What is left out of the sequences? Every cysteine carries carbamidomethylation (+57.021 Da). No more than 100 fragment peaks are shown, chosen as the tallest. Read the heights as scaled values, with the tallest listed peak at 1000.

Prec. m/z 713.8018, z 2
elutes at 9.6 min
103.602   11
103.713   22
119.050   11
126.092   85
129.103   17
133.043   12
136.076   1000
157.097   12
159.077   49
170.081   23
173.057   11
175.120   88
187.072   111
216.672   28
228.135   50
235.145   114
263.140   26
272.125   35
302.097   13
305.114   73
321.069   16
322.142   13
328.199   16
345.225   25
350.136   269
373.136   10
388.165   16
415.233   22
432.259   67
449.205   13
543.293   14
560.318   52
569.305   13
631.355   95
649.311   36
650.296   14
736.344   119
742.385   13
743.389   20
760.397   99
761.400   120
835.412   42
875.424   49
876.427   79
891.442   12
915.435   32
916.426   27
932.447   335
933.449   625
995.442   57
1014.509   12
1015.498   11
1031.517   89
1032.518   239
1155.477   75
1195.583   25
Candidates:
1) GK[Malonyl]CCVSGCSGIR (0.40)
2) another sequence or form (0.60)
Explained peaks:
mz,ion
736.344,y7
175.120,y1
1155.477,y10
432.259,y4
995.442,y9
835.412,y8
649.311,y6
272.125,b2
345.225,y3
415.233,y4-17
328.199,y3-17
133.043,C(cam) immonium

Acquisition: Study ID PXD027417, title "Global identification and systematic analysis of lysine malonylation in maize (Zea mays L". Sample from Zea mays. Experimental condition: strain: Qingnong-11; material: young leaves; time: four-leaf stage; setting: greenhouse, 25 °C; extract: anti-malonyllysine antibody enrichment of tryptic peptides. Digested with trypsin. Recorded with HCD fragmentation (instrument: Q Exactive Plus).